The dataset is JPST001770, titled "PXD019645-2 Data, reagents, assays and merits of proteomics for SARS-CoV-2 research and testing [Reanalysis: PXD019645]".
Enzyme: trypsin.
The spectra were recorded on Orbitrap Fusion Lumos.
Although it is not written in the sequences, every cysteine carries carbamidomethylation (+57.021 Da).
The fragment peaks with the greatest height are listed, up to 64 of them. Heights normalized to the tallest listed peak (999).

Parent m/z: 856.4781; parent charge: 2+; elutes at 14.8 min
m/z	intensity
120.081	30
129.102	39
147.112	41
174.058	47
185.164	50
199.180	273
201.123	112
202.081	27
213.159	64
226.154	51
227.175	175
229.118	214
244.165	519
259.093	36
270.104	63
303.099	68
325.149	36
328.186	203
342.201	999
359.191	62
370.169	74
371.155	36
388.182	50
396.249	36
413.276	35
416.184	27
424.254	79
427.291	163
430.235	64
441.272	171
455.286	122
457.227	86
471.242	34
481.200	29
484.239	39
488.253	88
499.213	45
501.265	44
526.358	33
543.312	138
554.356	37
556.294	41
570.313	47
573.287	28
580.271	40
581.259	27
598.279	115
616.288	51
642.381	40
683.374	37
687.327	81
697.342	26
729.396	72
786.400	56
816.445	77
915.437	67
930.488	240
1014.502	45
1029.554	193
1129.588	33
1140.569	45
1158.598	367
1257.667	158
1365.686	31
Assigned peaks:
- y1 +K, 147.112
- y2 +P, 244.165
- y3 +D, 359.191
- y5 +LA, 543.312
- y6 +V, 642.381
- y8 +SS, 816.445
- y9 +N, 930.488
- y10 +V, 1029.554
- y11 +E, 1158.598
- y12 +V, 1257.667
- b2 +LL, 227.175
- b3 +D, 342.201
- b4 +L, 455.286
- b5 +V, 554.356
- y1-18, 129.102
- y2-18, 226.154
- a2, 199.180
- a4, 427.291
- a5, 526.358
- int LV-28, 185.164
- int LD-28, 201.123
- int NS, 202.081
- int LV, 213.159
- int LD, 229.118
- int DLV, 328.186
- int VNSS, 388.182
- int LDLV, 441.272
- int DLVE, 457.227
Best hit: LLDLVEVNSSVLADPK [0.99]
Molecular formula: C76H130N18O26
Calculated monoisotopic mass: 1710.9404 Da
Bond coverage: 12 of 15
Order taken from the database: L12-A13